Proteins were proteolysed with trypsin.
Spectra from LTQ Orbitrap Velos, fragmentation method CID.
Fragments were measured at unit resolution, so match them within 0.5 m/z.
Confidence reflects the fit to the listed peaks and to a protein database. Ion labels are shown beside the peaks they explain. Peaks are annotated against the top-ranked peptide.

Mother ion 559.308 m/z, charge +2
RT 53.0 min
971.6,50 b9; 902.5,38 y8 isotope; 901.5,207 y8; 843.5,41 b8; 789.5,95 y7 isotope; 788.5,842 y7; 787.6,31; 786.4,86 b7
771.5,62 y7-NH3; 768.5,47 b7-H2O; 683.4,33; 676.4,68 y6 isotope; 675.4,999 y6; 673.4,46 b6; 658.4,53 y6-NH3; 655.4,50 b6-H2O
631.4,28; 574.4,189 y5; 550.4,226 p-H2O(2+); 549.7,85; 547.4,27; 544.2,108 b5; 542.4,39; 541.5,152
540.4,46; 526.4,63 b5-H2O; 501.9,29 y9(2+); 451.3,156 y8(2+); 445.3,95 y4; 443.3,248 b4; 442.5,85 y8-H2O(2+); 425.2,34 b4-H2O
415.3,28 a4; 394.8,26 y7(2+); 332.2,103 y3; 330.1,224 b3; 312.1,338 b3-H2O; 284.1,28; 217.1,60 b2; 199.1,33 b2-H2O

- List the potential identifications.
  DTIITELGQK
Confidence in the match: secure

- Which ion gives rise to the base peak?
  The peak at m/z 675.4 comes from y6, that is, the last 6 residues (TELGQK), charge 1+.

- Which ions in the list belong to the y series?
  y3, y4, y5, y6, y7, y8 and y9.